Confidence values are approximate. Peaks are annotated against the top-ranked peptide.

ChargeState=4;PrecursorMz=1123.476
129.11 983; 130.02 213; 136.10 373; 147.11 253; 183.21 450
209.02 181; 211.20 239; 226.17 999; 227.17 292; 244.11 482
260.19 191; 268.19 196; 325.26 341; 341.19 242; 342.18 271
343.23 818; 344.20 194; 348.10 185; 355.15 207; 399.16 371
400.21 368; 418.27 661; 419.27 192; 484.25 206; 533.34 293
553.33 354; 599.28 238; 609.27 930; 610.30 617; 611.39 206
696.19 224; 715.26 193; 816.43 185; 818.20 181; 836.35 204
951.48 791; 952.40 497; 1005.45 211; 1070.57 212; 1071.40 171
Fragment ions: no assignments
Likeliest peptide: unassigned

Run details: Sample from Mus musculus. Data were collected on Orbitrap Fusion Lumos. Fragment tolerance: 0.5 m/z.